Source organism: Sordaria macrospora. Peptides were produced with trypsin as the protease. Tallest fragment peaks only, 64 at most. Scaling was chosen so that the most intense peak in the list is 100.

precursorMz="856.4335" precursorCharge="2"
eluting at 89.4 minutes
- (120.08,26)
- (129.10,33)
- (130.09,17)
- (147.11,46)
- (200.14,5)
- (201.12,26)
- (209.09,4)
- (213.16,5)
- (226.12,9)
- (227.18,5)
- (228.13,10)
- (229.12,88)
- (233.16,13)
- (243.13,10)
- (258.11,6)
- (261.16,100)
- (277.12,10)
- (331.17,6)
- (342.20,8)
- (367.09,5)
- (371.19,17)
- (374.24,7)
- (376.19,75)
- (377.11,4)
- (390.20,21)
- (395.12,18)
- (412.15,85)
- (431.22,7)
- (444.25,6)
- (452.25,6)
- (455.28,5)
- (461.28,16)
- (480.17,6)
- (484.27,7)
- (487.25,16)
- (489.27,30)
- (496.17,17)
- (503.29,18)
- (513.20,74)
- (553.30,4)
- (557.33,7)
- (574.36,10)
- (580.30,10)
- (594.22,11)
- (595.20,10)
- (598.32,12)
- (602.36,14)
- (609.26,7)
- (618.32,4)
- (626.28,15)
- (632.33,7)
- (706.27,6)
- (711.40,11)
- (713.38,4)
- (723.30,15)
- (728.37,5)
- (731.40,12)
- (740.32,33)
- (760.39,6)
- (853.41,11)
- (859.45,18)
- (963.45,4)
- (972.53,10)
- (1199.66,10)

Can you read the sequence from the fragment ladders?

The precursor, m/z 856.4335 with charge state 2+, has neutral mass 1710.852 Da.

y series, reading in from the C-terminus, initial value water plus a proton (19.018):
y1 147.11: +128.09 = K
y2 261.16: +114.05 = N
y3 412.15: +150.99 = C(+47.98)
y4 513.20: +101.05 = T
y5 626.28: +113.08 = L/I
y6 740.32: +114.04 = N
y7 853.41: +113.09 = L/I
MH+ minus the last y ion: 858.45 = unidentified residues

b ladder from the N-terminus, baseline proton = 1.007:
b2 229.12: +228.11 = perhaps D + L/I, or E + V, or M + P (order unknown)
b3 376.19: +147.07 = F
b4 489.27: +113.08 = L/I
b5 602.36: +113.09 = L/I
b6 731.40: +129.04 = E
b7 859.45: +128.05 = Q
b8 972.53: +113.08 = L/I
b10 1199.66: +227.13 = perhaps A + R, or L/I + N, or Q + V (order unknown)

So far the sequence reads {228.11}FLLEQLNLTC(+47.98)NK, with masses in place of the unread parts. Any L could be I.

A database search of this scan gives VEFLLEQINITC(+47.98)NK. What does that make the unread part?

228.11 Da is VE, whose residues add up to 228.111.
Whole peptide: calculated 1710.850 Da, measured 1710.852.

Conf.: probable, 90%
Peak assignments: y1 (147.11) | y2 (261.16) | y3 (412.15) | y4 (513.20) | y5 (626.28) | y6 (740.32) | y7 (853.41) | b2 (229.12) | b3 (376.19) | b4 (489.27) | b5 (602.36) | b6 (731.40) | b7 (859.45) | b8 (972.53) | b10 (1199.66) | y1-H2O (129.10) | y1-NH3 (130.09) | y3-NH3 (395.12) | y4-NH3 (496.17) | y5-NH3 (609.26) | y6-NH3 (723.30) | y8-H2O (963.45) | b6-H2O (713.38) | a2 (201.12) | a4 (461.28) | a5 (574.36) | int. IN-CO (200.14) | int. LL (227.18) | int. IN (228.13) | int. LE (243.13) | int. EQ (258.11) | int. EF (277.12) | int. TC(+47.98)N (367.09) | int. LEQ (371.19) | int. FLL (374.24) | int. EFL (390.20) | int. NITC(+47.98) (480.17) | int. LLEQ (484.27) | int. EFLL (503.29)